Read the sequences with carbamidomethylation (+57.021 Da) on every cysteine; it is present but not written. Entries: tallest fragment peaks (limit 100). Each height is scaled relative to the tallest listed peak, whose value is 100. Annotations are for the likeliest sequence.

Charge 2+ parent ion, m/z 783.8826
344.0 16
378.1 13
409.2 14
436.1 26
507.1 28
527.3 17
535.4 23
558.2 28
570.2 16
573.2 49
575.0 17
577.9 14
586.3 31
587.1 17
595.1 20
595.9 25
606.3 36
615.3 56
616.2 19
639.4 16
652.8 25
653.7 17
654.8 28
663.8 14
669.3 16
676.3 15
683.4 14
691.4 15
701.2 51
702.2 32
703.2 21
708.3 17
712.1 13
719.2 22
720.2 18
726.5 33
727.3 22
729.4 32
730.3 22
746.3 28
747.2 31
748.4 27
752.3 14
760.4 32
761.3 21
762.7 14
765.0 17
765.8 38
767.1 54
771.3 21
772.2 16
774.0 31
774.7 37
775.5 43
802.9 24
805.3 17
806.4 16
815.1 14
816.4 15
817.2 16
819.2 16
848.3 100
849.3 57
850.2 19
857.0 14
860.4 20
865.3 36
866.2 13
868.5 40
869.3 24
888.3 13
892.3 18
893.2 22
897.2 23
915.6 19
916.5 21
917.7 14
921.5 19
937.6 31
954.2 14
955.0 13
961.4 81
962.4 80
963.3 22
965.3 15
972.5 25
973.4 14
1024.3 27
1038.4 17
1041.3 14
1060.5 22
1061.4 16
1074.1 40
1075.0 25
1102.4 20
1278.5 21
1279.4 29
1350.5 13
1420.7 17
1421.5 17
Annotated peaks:
m/z 436.1: y4
m/z 573.2: y5 +H
m/z 701.2: y6 +Q
m/z 848.3: y7 +F
m/z 961.4: y8 +L
m/z 1060.5: y9 +V
m/z 652.8: y11 2+ +DE
m/z 726.5: y12 2+ +F
m/z 378.1: b3 +DFD
m/z 507.1: b4 +E
m/z 606.3: b5 +V
m/z 719.2: b6 +L
m/z 1278.5: b10
m/z 774.7: precursor-H2O 2+
m/z 849.3: y7 13C
m/z 1061.4: y9 13C
Best hit: DFDEVLFQHFAAK, probability 0.99
PTMs: none; Formula: C74H103N17O21; Monoisotopic mass: 1565.7514 Da; Explained intensity: 25%; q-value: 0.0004; Observed mass: 1565.751 Da; Order not shown by the fragments: A11-K13

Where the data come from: Digestion of the proteins employed trypsin. Fragmentation was carried out by CID. Fragments were measured at unit resolution, so match them within 0.5 m/z.